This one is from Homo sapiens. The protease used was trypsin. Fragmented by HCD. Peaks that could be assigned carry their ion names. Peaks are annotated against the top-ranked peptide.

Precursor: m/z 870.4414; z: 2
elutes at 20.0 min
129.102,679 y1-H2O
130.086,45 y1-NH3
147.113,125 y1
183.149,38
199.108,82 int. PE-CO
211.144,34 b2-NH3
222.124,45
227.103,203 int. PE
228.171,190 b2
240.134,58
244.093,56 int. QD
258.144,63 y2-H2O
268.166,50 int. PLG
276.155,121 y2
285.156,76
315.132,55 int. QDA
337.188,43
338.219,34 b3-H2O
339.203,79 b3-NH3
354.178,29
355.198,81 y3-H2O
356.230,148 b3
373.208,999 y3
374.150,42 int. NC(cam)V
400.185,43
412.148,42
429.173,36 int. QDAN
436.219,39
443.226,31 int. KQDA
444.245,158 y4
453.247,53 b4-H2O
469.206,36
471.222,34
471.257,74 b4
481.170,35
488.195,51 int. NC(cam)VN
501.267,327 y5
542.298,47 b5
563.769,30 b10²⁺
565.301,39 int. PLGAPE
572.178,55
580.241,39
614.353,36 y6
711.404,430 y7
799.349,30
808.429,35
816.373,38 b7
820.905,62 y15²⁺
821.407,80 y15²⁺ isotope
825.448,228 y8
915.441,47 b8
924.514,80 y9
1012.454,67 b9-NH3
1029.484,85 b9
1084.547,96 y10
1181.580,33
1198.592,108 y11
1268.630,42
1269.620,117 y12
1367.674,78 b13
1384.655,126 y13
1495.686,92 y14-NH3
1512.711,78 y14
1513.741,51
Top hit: VKQDANC(cam)VNPLGAPEK [secure, 99%]
Mods: carbamidomethylation on C7 | Calculated mass: 1738.8672 Da | Mass error: +0.6 ppm | Explained intensity: 88% | Backbone bonds with an ion: 15 of 15 | Protein match: Receptor-type tyrosine-protein phosphatase C (PTPRC, P08575) | Residues: 1255-1270 | Precursor neutral mass: 1738.868 Da